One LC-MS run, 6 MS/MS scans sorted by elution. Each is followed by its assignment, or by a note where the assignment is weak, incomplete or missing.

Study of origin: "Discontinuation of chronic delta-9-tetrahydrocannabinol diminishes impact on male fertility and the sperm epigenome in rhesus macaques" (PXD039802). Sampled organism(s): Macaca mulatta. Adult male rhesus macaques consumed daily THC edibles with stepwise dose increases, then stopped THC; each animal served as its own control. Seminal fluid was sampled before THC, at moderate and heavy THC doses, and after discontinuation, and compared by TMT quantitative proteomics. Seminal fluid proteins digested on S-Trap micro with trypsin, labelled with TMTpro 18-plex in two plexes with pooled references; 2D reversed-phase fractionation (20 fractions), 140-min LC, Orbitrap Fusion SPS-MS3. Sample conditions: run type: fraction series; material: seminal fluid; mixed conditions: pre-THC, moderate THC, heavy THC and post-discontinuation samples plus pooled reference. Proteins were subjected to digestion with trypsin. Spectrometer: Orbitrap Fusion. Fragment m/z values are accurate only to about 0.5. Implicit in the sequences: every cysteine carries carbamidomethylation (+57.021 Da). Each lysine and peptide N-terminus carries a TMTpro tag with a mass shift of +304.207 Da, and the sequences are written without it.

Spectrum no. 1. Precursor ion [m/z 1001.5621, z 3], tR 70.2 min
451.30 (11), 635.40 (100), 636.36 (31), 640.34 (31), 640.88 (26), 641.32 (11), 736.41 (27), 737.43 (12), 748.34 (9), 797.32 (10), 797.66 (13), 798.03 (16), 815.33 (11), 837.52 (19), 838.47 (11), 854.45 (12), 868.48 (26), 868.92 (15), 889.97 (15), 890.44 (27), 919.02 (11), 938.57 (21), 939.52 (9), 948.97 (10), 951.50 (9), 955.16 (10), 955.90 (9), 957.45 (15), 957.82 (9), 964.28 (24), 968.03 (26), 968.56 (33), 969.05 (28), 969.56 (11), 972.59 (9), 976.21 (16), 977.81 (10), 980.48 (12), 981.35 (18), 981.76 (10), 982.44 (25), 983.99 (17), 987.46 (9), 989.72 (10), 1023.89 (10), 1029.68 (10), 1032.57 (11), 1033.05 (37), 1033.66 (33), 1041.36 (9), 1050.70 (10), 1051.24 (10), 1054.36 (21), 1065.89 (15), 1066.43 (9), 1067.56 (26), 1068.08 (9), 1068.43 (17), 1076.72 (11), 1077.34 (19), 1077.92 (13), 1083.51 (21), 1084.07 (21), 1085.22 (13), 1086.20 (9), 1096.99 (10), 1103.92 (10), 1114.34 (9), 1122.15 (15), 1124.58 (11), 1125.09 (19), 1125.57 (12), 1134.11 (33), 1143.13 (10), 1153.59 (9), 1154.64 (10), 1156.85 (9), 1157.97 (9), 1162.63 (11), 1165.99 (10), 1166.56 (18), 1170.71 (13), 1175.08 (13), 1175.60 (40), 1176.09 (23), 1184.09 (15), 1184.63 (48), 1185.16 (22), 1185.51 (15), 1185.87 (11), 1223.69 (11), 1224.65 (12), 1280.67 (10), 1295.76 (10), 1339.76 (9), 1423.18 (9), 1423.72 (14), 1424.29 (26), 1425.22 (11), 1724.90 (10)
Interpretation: VAWKADGSAVNAGVETTTPSK with an M+1 precursor
Reliability: very low
Not ruled out: VAWKADGSAVN[Deamidated]AGVETTTPSK (very low)
Neutral mass: 3001.664 Da (M+1 peak)
Ion assignments for the first candidate: {"451.30": "y1", "635.40": "y3", "736.41": "y4", "837.52": "y5", "938.57": "y6", "1067.56": "y7", "1166.56": "y8", "1223.69": "y9", "955.16": "y17^2", "640.34": "b6^2", "1423.72": "b8", "797.66": "b10^2", "854.45": "b11^2", "889.97": "b12^2", "968.03": "b14^2", "1033.05": "b15^2", "1134.11": "b17^2", "1184.63": "b18^2", "1175.60": "b18-H2O^2 or b18-NH3^2", "636.36": "y3 13C", "737.43": "y4 13C", "838.47": "y5 13C", "939.52": "y6 13C"}

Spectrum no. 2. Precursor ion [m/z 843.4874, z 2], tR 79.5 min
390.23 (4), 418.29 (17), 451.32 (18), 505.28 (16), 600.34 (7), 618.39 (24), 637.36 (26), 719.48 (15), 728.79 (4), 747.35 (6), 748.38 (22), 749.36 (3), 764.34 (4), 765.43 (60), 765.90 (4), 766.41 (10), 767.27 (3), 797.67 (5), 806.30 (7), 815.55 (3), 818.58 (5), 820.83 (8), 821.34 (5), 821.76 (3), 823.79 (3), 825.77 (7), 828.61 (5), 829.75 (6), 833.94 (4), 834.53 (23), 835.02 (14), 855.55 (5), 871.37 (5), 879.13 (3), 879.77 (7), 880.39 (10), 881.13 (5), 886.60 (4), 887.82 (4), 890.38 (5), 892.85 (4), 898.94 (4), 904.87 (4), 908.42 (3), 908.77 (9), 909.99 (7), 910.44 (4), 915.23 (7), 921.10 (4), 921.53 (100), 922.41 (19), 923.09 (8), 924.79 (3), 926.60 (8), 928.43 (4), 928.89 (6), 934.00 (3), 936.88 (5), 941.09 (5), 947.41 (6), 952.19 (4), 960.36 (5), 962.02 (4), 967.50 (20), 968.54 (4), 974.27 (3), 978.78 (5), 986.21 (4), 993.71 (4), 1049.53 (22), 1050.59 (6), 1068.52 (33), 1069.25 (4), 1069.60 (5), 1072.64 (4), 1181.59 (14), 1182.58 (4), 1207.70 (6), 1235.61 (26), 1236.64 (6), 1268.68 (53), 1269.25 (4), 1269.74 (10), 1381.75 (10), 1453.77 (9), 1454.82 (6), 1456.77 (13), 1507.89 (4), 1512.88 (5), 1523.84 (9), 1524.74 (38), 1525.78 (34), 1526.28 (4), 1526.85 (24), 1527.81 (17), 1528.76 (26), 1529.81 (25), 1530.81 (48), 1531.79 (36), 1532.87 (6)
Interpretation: LSLTSDQWK
Reliability: high
Not ruled out: -
Chemical formula: C64[13C]14H126N14[15N]4O22; Precursor mass error: -2.5 ppm; Neutral mass: 1684.960 Da
Ion assignments: {"451.32": "y1", "637.36": "y2", "765.43": "y3", "880.39": "y4", "967.50": "y5", "1068.52": "y6", "1181.59": "y7", "1268.68": "y8", "418.29": "b1", "505.28": "b2", "618.39": "b3", "719.48": "b4", "921.53": "b6", "1049.53": "b7", "1235.61": "b8", "748.38": "y3-NH3", "600.34": "b3-H2O", "390.23": "a1", "834.53": "precursor-H2O^2", "749.36": "y3-NH3 13C", "922.41": "b6 13C", "968.54": "y5 13C", "1182.58": "y7 13C", "1236.64": "b8 13C"}

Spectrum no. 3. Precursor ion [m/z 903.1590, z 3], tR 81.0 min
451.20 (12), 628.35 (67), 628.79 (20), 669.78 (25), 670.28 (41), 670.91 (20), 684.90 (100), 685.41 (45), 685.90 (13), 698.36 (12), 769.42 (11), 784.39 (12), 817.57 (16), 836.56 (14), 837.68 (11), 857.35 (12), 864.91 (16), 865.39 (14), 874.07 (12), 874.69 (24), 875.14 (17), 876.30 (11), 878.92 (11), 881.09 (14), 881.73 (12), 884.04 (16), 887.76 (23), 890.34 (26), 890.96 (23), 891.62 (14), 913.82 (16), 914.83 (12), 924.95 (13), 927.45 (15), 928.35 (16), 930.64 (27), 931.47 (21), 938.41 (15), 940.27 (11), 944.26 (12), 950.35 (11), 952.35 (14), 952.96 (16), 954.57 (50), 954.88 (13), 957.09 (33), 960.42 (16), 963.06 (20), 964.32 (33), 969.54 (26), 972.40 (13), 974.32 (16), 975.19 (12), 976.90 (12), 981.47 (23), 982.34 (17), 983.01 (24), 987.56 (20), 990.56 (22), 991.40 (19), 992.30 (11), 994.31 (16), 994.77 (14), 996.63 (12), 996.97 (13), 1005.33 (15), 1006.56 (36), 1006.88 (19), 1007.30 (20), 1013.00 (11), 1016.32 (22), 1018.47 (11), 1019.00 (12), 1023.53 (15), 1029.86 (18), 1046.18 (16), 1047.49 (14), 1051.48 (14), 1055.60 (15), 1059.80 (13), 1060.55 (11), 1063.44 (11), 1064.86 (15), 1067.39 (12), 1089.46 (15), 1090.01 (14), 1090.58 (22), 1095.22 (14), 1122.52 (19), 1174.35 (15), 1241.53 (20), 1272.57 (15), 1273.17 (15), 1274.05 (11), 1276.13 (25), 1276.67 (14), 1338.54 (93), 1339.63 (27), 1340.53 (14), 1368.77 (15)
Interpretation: KYQLNLPPYPDTACVYR with an M+1 precursor
Reliability: high
Not ruled out: -
Chemical formula: C112[13C]14H194N26[15N]4O33S; Neutral mass: 2706.455 Da (M+1 peak)
Ion assignments: {"769.42": "y6", "981.47": "y8", "1241.53": "y10", "1338.54": "y11", "670.28": "y11^2", "628.35": "b5^2", "1368.77": "b6", "684.90": "b6^2", "969.54": "b11^2", "1055.60": "b13^2", "982.34": "y8 13C", "1339.63": "y11 13C"}

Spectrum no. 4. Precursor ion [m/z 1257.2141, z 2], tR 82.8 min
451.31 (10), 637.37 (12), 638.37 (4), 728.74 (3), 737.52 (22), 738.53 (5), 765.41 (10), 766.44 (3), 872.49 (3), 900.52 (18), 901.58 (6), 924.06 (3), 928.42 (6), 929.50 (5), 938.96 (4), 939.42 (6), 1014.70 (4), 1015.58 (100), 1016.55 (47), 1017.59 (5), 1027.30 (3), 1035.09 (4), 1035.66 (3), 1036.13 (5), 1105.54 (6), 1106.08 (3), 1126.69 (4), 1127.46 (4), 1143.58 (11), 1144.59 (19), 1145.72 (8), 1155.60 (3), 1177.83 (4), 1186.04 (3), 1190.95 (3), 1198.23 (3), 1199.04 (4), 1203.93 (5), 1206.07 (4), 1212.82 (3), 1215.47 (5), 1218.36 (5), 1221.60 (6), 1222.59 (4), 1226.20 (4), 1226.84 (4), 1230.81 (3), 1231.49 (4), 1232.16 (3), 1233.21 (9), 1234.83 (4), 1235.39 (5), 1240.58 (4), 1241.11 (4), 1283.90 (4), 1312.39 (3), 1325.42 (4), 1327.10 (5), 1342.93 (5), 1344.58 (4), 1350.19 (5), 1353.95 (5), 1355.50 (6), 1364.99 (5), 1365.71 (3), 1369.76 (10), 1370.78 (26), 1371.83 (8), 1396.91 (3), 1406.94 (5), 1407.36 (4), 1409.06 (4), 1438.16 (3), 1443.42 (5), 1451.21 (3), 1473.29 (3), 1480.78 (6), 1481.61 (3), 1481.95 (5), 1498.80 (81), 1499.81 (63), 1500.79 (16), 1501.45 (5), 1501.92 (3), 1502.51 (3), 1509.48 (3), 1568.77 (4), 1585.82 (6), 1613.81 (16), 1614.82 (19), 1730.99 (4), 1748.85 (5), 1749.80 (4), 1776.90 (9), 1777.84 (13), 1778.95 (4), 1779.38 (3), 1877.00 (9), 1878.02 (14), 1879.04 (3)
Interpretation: KYNELLQ[Deamidated]SYQWK
Reliability: fairly high
Not ruled out: -
Chemical formula: C99[13C]21H184N20[15N]6O31; Precursor mass error: -0.4 ppm; Neutral mass: 2512.414 Da
Ion assignments: {"451.31": "y1", "637.37": "y2", "765.41": "y3", "928.42": "y4", "1015.58": "y5", "1144.59": "y6", "1370.78": "y8", "1499.81": "y9", "1613.81": "y10", "1776.90": "y11", "737.52": "b1", "900.52": "b2", "1014.70": "b3", "1143.58": "b4", "1369.76": "b6", "1498.80": "b7", "1585.82": "b8", "1748.85": "b9", "1877.00": "b10", "1240.58": "y7-NH3", "1480.78": "b7-H2O", "1568.77": "b8-NH3", "1730.99": "b9-H2O", "872.49": "a2", "638.37": "y2 13C", "738.53": "b1 13C", "766.44": "y3 13C", "901.58": "b2 13C", "1016.55": "y5 13C", "1145.72": "y6 13C", "1371.83": "y8 13C", "1481.61": "b7-H2O 13C", "1500.79": "y9 13C", "1614.82": "y10 13C", "1749.80": "b9 13C"}

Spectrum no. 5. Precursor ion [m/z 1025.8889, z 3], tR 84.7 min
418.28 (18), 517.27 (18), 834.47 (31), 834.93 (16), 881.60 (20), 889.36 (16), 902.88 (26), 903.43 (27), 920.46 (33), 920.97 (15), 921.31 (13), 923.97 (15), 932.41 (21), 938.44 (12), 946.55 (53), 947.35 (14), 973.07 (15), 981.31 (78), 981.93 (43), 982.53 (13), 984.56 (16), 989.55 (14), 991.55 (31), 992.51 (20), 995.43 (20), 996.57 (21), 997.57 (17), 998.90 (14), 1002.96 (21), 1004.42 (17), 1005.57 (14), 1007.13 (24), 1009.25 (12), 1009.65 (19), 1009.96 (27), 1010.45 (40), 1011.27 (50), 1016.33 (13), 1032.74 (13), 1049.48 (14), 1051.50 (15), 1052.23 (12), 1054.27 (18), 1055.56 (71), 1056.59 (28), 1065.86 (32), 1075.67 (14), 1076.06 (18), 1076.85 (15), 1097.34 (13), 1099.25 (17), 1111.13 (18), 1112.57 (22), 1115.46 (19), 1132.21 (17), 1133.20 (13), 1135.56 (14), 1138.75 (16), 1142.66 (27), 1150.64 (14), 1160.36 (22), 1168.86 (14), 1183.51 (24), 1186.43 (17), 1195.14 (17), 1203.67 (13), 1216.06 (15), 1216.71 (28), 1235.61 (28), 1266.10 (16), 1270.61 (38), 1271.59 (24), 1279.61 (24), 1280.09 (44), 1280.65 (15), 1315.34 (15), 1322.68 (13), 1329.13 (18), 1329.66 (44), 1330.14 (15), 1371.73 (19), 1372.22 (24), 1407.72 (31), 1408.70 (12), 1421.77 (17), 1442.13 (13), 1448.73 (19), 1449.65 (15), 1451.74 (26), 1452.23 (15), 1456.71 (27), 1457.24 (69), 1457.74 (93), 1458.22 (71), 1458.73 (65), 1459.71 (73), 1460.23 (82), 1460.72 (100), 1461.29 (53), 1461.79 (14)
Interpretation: IVGGWECEKHSQPWQVLVASR with an M+1 precursor
Reliability: high
Not ruled out: -
Chemical formula: C126[13C]14H218N34[15N]4O37S; Neutral mass: 3074.645 Da (M+1 peak)
Ion assignments: {"1055.56": "y9", "1270.61": "y11", "1407.72": "y12", "920.46": "y13^2", "1280.09": "y19^2", "1329.66": "y20^2", "418.28": "b1", "517.27": "b2", "1235.61": "b8", "903.43": "b10^2", "1010.45": "b12^2", "1216.06": "b15^2", "1266.10": "b16^2", "1322.68": "b17^2", "1372.22": "b18^2", "834.47": "b9^2 or y18^3", "946.55": "b6 or b11^2", "1056.59": "y9 13C", "1271.59": "y11 13C", "1408.70": "y12 13C"}

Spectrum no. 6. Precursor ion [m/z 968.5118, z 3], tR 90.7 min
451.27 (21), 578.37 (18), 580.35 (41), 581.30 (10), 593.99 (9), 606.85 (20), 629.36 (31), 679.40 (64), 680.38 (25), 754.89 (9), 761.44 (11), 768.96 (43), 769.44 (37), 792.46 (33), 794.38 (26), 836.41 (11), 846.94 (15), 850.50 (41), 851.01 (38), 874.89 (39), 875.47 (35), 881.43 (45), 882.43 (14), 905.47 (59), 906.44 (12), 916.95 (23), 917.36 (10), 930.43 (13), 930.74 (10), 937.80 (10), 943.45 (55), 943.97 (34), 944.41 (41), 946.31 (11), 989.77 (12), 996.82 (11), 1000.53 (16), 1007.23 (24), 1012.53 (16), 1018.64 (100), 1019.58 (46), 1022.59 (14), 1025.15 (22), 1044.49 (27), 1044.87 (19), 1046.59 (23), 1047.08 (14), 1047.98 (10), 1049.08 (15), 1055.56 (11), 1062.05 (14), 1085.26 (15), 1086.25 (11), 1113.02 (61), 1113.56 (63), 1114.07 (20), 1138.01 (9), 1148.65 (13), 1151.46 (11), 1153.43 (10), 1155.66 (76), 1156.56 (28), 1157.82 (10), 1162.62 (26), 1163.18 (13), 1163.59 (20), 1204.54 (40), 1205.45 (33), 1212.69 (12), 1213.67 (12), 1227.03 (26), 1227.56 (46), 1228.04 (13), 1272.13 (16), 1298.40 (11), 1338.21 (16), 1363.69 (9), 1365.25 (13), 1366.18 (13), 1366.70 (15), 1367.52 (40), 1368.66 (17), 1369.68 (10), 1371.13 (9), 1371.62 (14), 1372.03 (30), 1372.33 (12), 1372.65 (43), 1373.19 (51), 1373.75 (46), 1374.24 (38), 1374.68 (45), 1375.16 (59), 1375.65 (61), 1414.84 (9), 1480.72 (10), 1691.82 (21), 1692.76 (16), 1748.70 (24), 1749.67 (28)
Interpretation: GPGLYLIHGPNLYCYSDVEK
Reliability: high
Not ruled out: -
Chemical formula: C121[13C]14H205N27[15N]4O37S; Precursor mass error: -1.7 ppm; Neutral mass: 2902.514 Da
Ion assignments: {"451.27": "y1", "580.35": "y2", "679.40": "y3", "794.38": "y4", "881.43": "y5", "1044.49": "y6", "1204.54": "y7", "1367.52": "y8", "1480.72": "y9", "1691.82": "y11", "1748.70": "y12", "874.89": "y12^2", "943.45": "y13^2", "1138.01": "y16^2", "1272.13": "y19^2", "629.36": "b4", "792.46": "b5", "905.47": "b6", "1018.64": "b7", "1155.66": "b8", "578.37": "b8^2", "1212.69": "b9", "606.85": "b9^2", "768.96": "b12^2", "850.50": "b13^2", "930.43": "b14^2", "1055.56": "b16^2", "1113.02": "b17^2", "1162.62": "b18^2", "1227.56": "b19^2", "1046.59": "b16-H2O^2", "581.30": "y2 13C", "680.38": "y3 13C", "882.43": "y5 13C", "906.44": "b6 13C", "1019.58": "b7 13C", "1156.56": "b8 13C", "1205.45": "y7 13C", "1368.66": "y8 13C", "1692.76": "y11 13C", "1749.67": "y12 13C"}